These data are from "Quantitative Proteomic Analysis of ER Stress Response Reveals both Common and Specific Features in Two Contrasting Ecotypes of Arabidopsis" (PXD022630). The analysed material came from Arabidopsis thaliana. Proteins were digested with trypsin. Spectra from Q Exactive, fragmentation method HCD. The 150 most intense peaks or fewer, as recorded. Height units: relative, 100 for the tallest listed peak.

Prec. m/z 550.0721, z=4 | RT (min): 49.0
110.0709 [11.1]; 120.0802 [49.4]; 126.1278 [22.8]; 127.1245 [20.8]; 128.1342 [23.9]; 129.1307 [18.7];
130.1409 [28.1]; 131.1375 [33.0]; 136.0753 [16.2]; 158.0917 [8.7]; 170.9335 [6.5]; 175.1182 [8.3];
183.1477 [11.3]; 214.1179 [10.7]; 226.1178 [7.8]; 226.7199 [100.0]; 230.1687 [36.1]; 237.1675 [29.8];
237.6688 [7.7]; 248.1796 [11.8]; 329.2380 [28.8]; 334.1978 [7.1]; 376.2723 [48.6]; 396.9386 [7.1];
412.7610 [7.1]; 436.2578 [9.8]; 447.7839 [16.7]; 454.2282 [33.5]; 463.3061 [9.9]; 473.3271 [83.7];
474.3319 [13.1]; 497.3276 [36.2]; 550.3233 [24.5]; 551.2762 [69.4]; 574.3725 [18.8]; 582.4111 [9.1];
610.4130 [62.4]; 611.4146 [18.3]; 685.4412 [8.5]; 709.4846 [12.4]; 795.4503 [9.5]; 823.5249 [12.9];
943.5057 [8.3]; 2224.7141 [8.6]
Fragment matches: 126.1278 tag reporter, 127.1245 tag reporter, 128.1342 tag reporter, 129.1307 tag reporter, 130.1409 tag reporter, 131.1375 tag reporter, 214.1179 int. VN, 230.1687 whole tag, 237.1675 y2^2+, 237.6688 y2^2+ M+1, 329.2380 b1, 376.2723 y1, 473.3271 y2, 474.3319 y2 M+1, 497.3276 b3, 574.3725 y3, 582.4111 a4, 610.4130 b4, 611.4146 b4 M+1, 709.4846 b5, 823.5249 b6
Suggested sequence: (tmt)-VPAIVNALEMNELTPK(tmt) 0.99
PTMs: a TMT 6/10/11-plex tag on the N-terminus and a TMT 6/10/11-plex tag on K16; Theoretical neutral mass: 2196.2594 Da; Mass error: -0.0 ppm; Intensity explained: 56%; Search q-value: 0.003